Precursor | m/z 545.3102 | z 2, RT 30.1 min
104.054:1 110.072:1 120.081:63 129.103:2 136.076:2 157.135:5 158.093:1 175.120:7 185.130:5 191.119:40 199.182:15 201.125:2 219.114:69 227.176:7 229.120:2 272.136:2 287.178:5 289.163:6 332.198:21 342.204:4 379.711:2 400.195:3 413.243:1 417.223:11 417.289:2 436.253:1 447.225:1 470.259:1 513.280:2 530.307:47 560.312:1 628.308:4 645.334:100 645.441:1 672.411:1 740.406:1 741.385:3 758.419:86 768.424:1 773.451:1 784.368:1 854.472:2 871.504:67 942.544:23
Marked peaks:
175.120 → y1
289.163 → y2
417.223 → y3
530.307 → y4
645.334 → y5
758.419 → y6
379.711 → y6++
871.504 → y7
436.253 → y7++
942.544 → y8
219.114 → b2
332.198 → b3
560.312 → b5
158.093 → y1-NH3
272.136 → y2-NH3
400.195 → y3-NH3
513.280 → y4-NH3
628.308 → y5-NH3
740.406 → y6-H2O
741.385 → y6-NH3
854.472 → y7-NH3
191.119 → a2
157.135 → internal-AL-CO
185.130 → internal-AL
199.182 → internal-LL-CO
201.125 → internal-LD-CO
227.176 → internal-LL
229.120 → internal-LD
342.204 → internal-LLD
413.243 → internal-ALLD
120.081 → immonium F
Top hit: FALLDLQNR (99%)
Formula: C49H80N14O14; Explained intensity: 96%; Backbone bonds with an ion: 8 of 8; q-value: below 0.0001; Protein: ABC transporter (DEACI_0714, A0A8S0Y1X5); Location: 114-122; Species: Acididesulfobacillus acetoxydans

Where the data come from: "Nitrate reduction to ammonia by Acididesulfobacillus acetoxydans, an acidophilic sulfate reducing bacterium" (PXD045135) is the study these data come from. The sample derives from Acididesulfobacillus acetoxydans. Digestion enzyme: trypsin. The instrument in this experiment was Orbitrap Exploris 480; ions were fragmented by HCD.